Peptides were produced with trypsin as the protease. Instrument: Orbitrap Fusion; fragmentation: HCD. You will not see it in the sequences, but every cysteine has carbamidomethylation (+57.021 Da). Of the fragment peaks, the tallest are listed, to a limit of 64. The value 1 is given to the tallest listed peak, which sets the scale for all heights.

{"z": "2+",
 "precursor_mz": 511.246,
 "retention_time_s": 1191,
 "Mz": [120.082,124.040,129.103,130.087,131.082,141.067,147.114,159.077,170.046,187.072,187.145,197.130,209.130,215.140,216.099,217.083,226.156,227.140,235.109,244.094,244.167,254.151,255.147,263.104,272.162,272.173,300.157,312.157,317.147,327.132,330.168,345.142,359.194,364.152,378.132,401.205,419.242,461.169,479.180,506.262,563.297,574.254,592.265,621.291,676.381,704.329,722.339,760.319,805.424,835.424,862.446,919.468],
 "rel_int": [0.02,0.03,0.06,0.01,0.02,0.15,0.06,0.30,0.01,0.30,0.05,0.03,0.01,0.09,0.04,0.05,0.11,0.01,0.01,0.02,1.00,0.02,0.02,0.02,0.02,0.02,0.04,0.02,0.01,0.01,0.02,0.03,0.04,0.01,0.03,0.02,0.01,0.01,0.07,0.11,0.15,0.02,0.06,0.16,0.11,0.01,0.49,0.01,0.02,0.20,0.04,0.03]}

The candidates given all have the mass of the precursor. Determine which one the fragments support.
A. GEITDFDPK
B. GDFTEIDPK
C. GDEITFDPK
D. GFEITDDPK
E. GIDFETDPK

Choose A, GEITDFDPK.

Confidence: 99%
Identified fragments: {"imm(F)": 120.082, "y1-H2O": 129.103, "y1-NH3": 130.087, "y1": 147.114, "a2": 159.077, "b2": 187.072, "int(IT-CO)": 187.145, "int(IT-H2O)": 197.130, "int(IT)": 215.140, "int(TD)": 217.083, "y2-H2O": 226.156, "y2-NH3": 227.140, "int(DF-CO)": 235.109, "y2": 244.167, "int(DF)": 263.104, "a3": 272.162, "b3": 300.157, "int(ITD-H2O)": 312.157, "int(ITD)": 330.168, "y3": 359.194, "int(TDF)": 364.152, "int(DFD)": 378.132, "b4": 401.205, "int(TDFD)": 479.180, "y4": 506.262, "y5": 621.291, "y6-H2O": 704.329, "y6": 722.339, "b7-H2O": 760.319, "y7": 835.424}